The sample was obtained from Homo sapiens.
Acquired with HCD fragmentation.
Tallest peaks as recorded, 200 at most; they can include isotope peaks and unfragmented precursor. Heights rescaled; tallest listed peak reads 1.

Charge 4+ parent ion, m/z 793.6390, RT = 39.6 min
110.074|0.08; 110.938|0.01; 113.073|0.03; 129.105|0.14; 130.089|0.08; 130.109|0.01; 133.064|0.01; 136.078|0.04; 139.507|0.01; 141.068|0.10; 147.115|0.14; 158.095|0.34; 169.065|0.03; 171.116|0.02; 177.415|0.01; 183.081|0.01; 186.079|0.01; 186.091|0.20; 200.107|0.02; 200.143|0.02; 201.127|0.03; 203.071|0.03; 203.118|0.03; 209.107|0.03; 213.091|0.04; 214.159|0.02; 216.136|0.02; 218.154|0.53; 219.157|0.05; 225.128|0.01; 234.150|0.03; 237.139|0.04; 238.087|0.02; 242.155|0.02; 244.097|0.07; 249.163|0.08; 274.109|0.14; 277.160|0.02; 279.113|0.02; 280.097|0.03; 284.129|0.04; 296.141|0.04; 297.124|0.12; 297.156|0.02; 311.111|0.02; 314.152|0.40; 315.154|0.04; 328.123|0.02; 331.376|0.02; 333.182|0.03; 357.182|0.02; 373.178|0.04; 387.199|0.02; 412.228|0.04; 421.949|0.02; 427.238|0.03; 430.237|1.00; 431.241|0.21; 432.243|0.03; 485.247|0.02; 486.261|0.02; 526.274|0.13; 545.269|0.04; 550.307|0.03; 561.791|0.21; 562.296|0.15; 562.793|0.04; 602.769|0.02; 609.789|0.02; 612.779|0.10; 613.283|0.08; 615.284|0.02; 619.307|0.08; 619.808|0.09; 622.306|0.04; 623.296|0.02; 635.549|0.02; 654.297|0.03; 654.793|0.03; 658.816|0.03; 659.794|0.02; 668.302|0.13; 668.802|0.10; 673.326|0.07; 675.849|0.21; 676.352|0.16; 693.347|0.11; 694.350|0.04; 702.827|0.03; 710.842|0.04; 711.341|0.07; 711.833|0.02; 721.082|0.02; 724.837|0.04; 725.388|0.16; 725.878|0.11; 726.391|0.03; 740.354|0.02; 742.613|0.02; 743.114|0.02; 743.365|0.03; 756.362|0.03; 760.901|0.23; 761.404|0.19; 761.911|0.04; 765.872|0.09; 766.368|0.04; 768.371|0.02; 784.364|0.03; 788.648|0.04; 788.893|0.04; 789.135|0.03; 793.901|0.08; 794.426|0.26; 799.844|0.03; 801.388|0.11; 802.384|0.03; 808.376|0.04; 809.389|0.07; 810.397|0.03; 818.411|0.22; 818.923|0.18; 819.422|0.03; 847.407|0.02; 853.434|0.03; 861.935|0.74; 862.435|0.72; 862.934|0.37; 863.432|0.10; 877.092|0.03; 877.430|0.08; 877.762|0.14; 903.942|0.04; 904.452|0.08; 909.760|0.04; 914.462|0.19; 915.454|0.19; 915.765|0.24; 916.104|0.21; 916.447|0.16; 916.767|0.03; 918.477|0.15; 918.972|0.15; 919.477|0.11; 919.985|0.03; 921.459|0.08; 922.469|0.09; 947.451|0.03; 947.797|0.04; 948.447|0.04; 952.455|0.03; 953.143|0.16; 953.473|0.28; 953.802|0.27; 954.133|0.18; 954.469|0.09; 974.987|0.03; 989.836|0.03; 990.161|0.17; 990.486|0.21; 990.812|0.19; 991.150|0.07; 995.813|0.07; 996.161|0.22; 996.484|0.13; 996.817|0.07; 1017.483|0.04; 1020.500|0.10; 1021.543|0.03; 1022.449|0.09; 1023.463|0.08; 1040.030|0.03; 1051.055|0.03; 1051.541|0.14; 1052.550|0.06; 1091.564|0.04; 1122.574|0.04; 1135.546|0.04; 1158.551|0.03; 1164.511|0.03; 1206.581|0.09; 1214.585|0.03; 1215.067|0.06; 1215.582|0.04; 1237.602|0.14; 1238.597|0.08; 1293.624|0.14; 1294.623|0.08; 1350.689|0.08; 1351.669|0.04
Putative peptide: VGEGHPDKIC[Carbamidomethyl]DQISDAVLDAHLKQ[Deamidated]DPNAK
Estimated probability: 55%
Other possibilities: VGEGHPDKIC[Carbamidomethyl]DQISDAVLDAHLKQDPN[Deamidated]AK [35%]
Source protein: S-adenosylmethionine synthase isoform type-1 (MAT1A, Q00266); Protein positions: 25-53
Assigned peaks (best match): y1 (147.115), y2 (218.154), y6 (673.326), y7 (801.388), y9 (1051.541), y9++ (526.274), y10 (1122.574), y10++ (561.791), y11 (1237.602), y11++ (619.307), y12 (1350.689), y12++ (675.849), y13++ (725.388), y14++ (760.901), y15++ (818.411), y16++ (861.935), y17++ (918.477), y19++ (1040.030), b26+++ (947.451), y2-NH3 (201.127), y7-NH3 (784.364), y16-NH3++ (853.434), b9-H2O (915.454), b12-H2O++ (659.794), a2 (129.105), parent-H2O++++ (789.135), immonium H (110.074), a2 iso1 (130.109), y2 iso1 (219.157), y10++ iso1 (562.296), y10++ iso2 (562.793), y11++ iso1 (619.808), y12++ iso1 (676.352), y14++ iso1 (761.404), y14++ iso2 (761.911), y7 iso1 (802.384), y16++ iso1 (862.435), y16++ iso2 (862.934), y16++ iso3 (863.432), y17++ iso1 (918.972), y17++ iso2 (919.477), y17++ iso3 (919.985), y9 iso1 (1052.550), y11 iso1 (1238.597)